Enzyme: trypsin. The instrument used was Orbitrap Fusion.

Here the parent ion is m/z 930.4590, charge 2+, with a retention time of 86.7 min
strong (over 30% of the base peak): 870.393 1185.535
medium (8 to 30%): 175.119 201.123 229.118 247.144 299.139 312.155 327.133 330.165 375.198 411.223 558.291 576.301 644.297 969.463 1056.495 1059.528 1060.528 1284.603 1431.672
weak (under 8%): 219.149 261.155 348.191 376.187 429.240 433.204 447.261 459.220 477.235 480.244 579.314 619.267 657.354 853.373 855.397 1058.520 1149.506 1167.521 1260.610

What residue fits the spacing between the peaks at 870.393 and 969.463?
A residue mass of 99.068, that of valine (V), matches the observed gap of 99.070.

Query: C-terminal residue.
R, that is, arginine.

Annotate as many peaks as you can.
mz,ion
175.119,y1
375.198,y3
644.297,y6
870.393,y8
969.463,y9
1056.495,y10
1185.535,y11
1284.603,y12
1431.672,y13
229.118,b2
330.165,b3
576.301,b5
853.373,y8-NH3
1167.521,y11-H2O
312.155,b3-H2O
411.223,b4-H2O
558.291,b5-H2O
657.354,b6-H2O
201.123,a2
219.149,internal-VF-CO
247.144,internal-VF
348.191,internal-TVF
376.187,internal-FVE
447.261,internal-TVFV
477.235,internal-ETVF

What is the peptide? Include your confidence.
VETVFVESVPEGPDAER
Confidence in the match: strong, 90%
Other possibilities: -

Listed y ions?
y1, y3, y6, y8, y9, y10, y11, y12 and y13.

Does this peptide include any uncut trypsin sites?
No missed cleavages.

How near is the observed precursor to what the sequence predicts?
Calculated m/z: 930.4547; error: +4.6 ppm.